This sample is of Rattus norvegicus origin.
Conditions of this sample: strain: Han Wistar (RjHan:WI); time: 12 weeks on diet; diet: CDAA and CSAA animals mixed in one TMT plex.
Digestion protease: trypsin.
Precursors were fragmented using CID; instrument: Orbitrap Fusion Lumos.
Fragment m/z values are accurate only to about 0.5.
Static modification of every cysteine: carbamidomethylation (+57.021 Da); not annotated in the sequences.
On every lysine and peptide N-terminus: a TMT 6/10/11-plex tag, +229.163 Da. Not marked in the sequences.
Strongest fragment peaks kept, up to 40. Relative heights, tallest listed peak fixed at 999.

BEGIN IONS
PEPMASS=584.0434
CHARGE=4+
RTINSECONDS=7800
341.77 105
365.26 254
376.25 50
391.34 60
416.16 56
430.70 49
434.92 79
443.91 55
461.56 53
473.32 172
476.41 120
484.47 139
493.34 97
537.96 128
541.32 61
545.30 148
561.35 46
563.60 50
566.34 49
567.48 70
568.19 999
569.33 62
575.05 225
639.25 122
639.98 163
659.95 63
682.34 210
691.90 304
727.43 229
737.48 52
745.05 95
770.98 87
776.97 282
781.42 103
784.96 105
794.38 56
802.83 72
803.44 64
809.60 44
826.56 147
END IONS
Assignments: 341.77 (y5(2+)), 365.26 (b4(2+)), 391.34 (y6(2+)), 416.16 (y3), 430.70 (b5(2+)), 473.32 (a2), 476.41 (y8(2+)), 545.30 (y4), 568.19 (y14-18(3+)), 682.34 (y5), 691.90 (b9(2+)), 727.43 (b10(2+)), 737.48 (y12(2+)), 776.97 (b11(2+)), 781.42 (y6), 802.83 (y13(2+)), 826.56 (b12(2+))
Candidates: {"DRLDMPYM[+15.9949]DAVVHEIQR": "strong", "DRLDM[+15.9949]PYMDAVVHEIQR": "very weak"}
The peaks do not settle the modification site.
Modifications: oxidation on M8
Chemical formula: C97[13C]4H162N27[15N]O31S2
Mass error: -2.6 ppm
Matched intensity: 63%
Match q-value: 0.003
Taxon: Rattus norvegicus
Measured neutral mass: 2332.144 Da